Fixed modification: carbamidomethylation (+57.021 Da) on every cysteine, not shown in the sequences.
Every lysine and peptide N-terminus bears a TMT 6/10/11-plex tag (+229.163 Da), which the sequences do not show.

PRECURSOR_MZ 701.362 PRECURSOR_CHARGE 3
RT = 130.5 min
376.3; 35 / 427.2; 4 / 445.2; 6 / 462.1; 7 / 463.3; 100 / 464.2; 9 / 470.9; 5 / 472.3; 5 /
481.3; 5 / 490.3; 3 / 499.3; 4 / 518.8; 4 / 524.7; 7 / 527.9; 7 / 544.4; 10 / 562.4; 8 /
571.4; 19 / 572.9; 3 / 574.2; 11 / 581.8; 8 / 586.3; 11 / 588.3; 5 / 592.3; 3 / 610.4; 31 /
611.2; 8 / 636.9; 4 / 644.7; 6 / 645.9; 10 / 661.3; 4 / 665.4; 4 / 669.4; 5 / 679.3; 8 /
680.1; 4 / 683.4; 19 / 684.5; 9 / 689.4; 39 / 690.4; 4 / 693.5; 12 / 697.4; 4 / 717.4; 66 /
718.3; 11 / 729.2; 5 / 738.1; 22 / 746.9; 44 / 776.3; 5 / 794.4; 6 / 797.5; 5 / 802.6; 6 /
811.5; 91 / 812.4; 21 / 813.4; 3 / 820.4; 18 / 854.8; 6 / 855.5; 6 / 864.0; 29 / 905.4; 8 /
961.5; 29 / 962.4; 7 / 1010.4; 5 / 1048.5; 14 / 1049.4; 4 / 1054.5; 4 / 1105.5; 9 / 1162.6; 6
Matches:
- ELNMPFSGGQDSFSK (prob. 0.99)
Modified residues: only the fixed ones
Formula: C87[13C]8H146N20[15N]2O29S
Cleavages seen: 13 of 14
Protein: Centrosome-associated protein 350 (CEP350, Q5VT06)
Location: 1664-1678
Taxon: Homo sapiens
Precursor neutral mass: 2101.064 Da
Annotated peaks:
463.3 → y2
811.5 → b13-H2O^2
717.4 → b4
746.9 → b12^2
376.3 → y1
610.4 → y3
864.0 → b14^2
961.5 → b6
738.1 → b12-H2O^2
812.4 → y5
571.4 → y9^2
820.4 → b13^2
1048.5 → b7
693.5 → y11^2
586.3 → b3
718.3 → b4 iso1
544.4 → b8-H2O^2
645.9 → b10^2
464.2 → y2 iso1
1105.5 → b8
562.4 → y9-H2O^2
581.8 → b9^2
611.2 → y3 iso1
527.9 → y8^2
962.4 → b6 iso1
524.7 → b7^2
644.7 → y10^2
1162.6 → b9
794.4 → y5-H2O
472.3 → b2
797.5 → b5-NH3
1049.4 → b7 iso1
499.3 → y7^2
1054.5 → y8
697.4 → y4
592.3 → y3-H2O
813.4 → y5 iso1

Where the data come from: In terms of species, the sample is from Homo sapiens. The sample was digested using trypsin. Instrument: Orbitrap Fusion Lumos; fragmentation: CID. Low-resolution MS/MS; allow 0.5 m/z on fragment masses.